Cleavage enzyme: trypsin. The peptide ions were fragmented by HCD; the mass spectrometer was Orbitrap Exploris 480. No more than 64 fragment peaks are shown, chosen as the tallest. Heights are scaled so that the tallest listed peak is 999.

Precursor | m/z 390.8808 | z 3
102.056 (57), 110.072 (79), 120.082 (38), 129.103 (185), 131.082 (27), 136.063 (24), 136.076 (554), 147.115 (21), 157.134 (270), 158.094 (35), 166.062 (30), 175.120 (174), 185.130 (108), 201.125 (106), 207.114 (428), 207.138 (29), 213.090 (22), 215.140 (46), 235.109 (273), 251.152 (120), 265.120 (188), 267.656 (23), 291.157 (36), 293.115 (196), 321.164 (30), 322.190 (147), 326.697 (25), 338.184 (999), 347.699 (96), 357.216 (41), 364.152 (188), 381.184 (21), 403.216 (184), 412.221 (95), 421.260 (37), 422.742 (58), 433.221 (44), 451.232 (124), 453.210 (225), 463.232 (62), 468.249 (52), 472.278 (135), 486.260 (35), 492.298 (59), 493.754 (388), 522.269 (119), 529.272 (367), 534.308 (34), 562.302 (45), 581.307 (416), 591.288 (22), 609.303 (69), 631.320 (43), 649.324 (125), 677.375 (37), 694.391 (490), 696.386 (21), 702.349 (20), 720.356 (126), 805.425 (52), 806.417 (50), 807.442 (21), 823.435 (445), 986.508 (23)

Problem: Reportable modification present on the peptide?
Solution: No, there is none to report.

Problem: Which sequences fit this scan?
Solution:
#1 LAYEIKDYR (99%)

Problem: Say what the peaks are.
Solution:
102.056,imm(E)
136.076,imm(Y)
157.134,a2
158.094,y1-17
175.120,y1
185.130,b2
207.114,int. AY-28
235.109,int. AY
265.120,int. YE-28
291.157,y4^2+
293.115,int. YE
338.184,y2
347.699,y5^2+
357.216,int. IKD
364.152,int. AYE
403.216,y6-18^2+
412.221,y6^2+
453.210,y3
486.260,int. EIKD
493.754,y7^2+
529.272,y8^2+
581.307,y4
694.391,y5
805.425,y6-18
823.435,y6
986.508,y7
Further peaks fit a co-eluting peptide: LHPDVSAEFR, 3+, precursor 390.87. Ions: b2 251.152, y2 322.190, y3 451.232, b4 463.232, y4 522.269, b5 562.302, y5 609.303